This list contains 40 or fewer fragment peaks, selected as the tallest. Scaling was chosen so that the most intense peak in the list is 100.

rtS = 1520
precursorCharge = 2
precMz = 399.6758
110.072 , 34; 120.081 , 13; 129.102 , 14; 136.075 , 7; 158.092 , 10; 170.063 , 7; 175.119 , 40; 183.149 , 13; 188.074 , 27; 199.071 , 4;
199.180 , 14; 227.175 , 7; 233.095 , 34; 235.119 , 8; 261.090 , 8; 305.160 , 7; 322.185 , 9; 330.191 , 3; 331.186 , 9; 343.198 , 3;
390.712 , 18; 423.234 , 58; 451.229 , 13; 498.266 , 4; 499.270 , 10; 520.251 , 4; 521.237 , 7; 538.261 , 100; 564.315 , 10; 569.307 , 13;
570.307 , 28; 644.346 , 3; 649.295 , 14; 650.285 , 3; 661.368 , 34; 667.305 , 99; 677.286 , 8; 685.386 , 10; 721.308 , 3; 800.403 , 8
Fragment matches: y1 at 175.119 | y2 at 322.185 | y3 at 423.234 | y4 at 538.261 | y5 at 667.305 | b2 at 261.090 | y1-NH3 at 158.092 | y2-NH3 at 305.160 | y4-H2O at 520.251 | y4-NH3 at 521.237 | y5-H2O at 649.295 | a2 at 233.095 | F immonium at 120.081
Candidates:
#1 MEDTFR: almost certain, 99%
Calculated mass: 797.3378 Da
Backbone bonds with an ion: 5 of 5
Protein: Putative protein MSS51 homolog, mitochondrial (MSS51, Q4VC12)
Location: 98-103
Organism: Homo sapiens
Residues whose order the peaks leave open: none

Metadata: The sample analysed here came from Homo sapiens. Peptides were generated by digestion with trypsin. Which fragmentation method? HCD.